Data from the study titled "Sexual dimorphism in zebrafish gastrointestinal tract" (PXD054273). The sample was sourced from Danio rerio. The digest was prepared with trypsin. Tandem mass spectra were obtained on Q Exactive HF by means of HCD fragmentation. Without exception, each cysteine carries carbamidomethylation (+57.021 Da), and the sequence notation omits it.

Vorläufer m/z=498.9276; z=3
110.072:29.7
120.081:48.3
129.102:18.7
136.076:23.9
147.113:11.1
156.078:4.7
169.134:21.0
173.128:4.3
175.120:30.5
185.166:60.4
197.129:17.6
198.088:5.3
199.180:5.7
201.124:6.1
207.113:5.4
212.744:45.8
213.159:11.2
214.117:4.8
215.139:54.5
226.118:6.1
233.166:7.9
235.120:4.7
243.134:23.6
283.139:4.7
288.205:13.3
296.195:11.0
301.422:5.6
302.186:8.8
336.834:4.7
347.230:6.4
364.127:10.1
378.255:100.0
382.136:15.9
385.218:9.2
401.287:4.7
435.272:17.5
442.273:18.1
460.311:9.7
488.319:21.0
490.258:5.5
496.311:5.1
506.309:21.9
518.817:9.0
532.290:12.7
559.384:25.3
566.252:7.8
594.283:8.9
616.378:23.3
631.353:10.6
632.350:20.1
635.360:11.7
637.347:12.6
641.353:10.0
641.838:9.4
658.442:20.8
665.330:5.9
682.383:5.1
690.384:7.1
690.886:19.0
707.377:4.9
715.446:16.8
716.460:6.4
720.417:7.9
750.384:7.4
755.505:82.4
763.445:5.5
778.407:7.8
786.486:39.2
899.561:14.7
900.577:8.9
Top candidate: LRDFVNDEAFIR
Confidence: almost certain, 99%
PTMs: none; Mass error: -1.1 ppm; Matched intensity: 16%; Bonds covered: 9 of 11; Order not fixed by the main ion series: L1-D3
Peaks accounted for: [(175.120, "y1"), (288.205, "y2"), (435.272, "y3"), (506.309, "y4"), (635.360, "y5"), (750.384, "y6"), (385.218, "b3"), (532.290, "b4"), (631.353, "b5"), (120.081, "imm(F)")]